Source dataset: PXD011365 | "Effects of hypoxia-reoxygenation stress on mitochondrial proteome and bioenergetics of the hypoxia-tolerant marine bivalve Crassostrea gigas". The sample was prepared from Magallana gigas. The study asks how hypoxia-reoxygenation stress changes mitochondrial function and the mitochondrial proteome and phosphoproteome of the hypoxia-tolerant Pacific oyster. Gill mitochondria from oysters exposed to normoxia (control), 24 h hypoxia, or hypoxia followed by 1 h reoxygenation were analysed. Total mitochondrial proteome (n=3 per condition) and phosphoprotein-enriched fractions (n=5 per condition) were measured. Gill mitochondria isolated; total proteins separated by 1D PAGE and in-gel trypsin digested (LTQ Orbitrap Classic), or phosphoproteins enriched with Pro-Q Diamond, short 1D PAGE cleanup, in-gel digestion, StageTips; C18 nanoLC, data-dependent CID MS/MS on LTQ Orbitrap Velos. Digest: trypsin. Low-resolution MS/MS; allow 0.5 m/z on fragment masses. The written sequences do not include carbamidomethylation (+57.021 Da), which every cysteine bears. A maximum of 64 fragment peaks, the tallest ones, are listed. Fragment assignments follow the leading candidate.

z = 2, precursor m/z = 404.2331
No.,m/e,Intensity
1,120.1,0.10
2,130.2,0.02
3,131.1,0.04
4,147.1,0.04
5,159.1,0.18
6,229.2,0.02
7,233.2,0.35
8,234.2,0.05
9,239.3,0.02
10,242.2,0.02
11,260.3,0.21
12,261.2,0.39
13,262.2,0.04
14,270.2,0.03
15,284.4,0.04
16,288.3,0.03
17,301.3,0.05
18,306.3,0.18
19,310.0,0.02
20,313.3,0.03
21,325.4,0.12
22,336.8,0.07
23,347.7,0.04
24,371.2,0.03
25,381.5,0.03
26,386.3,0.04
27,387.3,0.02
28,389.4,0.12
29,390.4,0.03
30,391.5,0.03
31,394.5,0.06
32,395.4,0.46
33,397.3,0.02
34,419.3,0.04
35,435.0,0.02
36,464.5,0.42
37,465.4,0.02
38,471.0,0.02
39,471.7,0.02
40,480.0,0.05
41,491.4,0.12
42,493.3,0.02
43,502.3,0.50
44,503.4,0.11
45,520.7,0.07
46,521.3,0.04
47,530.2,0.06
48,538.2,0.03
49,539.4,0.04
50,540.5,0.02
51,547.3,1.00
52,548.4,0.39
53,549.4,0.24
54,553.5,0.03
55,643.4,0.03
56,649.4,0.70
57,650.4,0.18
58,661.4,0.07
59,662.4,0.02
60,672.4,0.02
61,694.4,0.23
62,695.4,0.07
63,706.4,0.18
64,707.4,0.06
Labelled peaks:
120.1: Imm-F
130.2: y1-NH3
131.1: a2
147.1: y1
159.1: b2
242.2: y2-H2O
260.3: y2
306.3: b3
325.4: y5²⁺
389.4: y3
390.4: y3 M+1
395.4: parent-H2O²⁺
419.3: b4
502.3: y4
503.4: y4 M+1
530.2: b5-H2O
643.4: b6-H2O
649.4: y5
650.4: y5 M+1
661.4: b6
662.4: b6 M+1
706.4: y6
707.4: y6 M+1
Best hit: TGFLELK
Conf.: 99%
Molecular formula: C38H62N8O11; Monoisotopic mass: 806.4538 Da; Precursor mass error: -2.7 ppm; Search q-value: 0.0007; Measured neutral mass: 806.452 Da; Order not shown by the fragments: none